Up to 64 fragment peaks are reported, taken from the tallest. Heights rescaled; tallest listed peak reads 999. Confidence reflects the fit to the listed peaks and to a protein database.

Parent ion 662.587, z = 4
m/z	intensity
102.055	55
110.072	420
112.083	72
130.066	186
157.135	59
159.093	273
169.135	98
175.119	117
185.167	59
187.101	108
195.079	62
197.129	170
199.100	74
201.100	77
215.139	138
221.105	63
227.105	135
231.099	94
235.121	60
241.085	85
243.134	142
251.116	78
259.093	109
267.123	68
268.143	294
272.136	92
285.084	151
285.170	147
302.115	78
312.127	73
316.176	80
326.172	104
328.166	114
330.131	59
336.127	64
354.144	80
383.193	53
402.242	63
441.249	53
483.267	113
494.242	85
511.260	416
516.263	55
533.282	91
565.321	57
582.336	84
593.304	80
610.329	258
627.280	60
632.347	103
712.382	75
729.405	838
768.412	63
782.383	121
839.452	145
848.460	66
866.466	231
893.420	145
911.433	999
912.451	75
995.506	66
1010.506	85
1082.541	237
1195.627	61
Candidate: QRPEVWDVLEEAISEHPVMLNR 99%
Mods: none | Formula: C116H183N33O36S | Theoretical neutral mass: 2646.3224 Da | Intensity explained: 74% | Source protein: DNA-directed RNA polymerase subunit beta' (rpoC, Q8NT25) | Residues: 479-500 | Organism: Corynebacterium glutamicum | Stretches of unproven order: Q1-R2, P3-E4, W6-D7, L9-A12, L20-N21
Assigned peaks:
102.06,imm. E
110.07,imm. H
159.09,imm. W
169.14,int. PV-CO
175.12,y_1
197.13,int. PV
215.14,int. LE-CO
243.13,int. LE
259.09,int. EE
268.14,b_2-NH3
272.14,y_2-NH3
285.17,b_2
302.12,int. WD
326.17,int. PEV
328.17,int. PVM
330.13,int. EEA
402.24,y_3
441.25,int. PVML
483.27,a_4
494.24,b_4-NH3
511.26,b_4
516.26,y_4-NH3
533.28,y_4
582.34,a_5
593.30,b_5-NH3
610.33,b_5
627.28,int. PEVWD
632.35,y_5
712.38,y_6-NH3
729.41,y_6
866.47,y_7
893.42,b_7-H2O
911.43,b_7
995.51,y_8
1010.51,b_8
1082.54,y_9
1195.63,y_10

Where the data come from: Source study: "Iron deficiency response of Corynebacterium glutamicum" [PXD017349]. Source species: Corynebacterium glutamicum ATCC 13032. Cells disrupted by bead beating; soluble proteins digested in solution with trypsin; ultrafiltered through a 10 kDa filter; nanoLC-MS/MS shotgun (DDA) and SWATH-MS on a TripleTOF 6600. Protein cleavage by trypsin. These spectra were measured on TripleTOF 6600.